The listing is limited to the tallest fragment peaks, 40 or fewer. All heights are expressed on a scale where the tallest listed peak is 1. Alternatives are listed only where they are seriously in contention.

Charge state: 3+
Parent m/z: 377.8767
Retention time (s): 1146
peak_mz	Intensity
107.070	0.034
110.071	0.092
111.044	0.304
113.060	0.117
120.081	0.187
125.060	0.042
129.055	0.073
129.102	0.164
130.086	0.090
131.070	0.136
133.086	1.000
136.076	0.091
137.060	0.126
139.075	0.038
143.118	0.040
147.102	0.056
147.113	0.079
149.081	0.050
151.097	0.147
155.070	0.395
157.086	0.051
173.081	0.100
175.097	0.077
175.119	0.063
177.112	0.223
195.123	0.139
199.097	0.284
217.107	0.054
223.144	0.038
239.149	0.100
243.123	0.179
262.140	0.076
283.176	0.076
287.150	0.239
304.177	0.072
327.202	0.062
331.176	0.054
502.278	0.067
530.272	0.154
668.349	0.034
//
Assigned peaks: 120.08 F immonium | 129.10 y1-H2O+ | 130.09 y1-NH3+ | 147.11 y1+ | 262.14 y2+ | 287.15 b2-NH3+ | 304.18 b2+ | 502.28 a4+ | 530.27 b4+
Shortlist: {"FRPEINLDK": "99%"}
Modified residues: none | Formula: C51H82N14O15 | Intensity explained: 21% | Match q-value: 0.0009 | From protein: Large ribosomal subunit protein uL15 (RpL27A, P41092) | Species: Drosophila melanogaster | Residues the ladder does not order: F1-R2, P3-E4, I5-L7

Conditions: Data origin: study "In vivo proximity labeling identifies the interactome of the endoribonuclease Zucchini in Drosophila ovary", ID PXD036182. Organism of origin: Drosophila melanogaster. Conditions of this sample: material: ovary; genotype: transgenic Zucchini-TurboID; treatment: bait: Zucchini-TurboID; extract: streptavidin-enriched biotinylated peptides. Proteolytic enzyme: trypsin. Fragment spectra were generated by HCD and measured on Orbitrap Eclipse.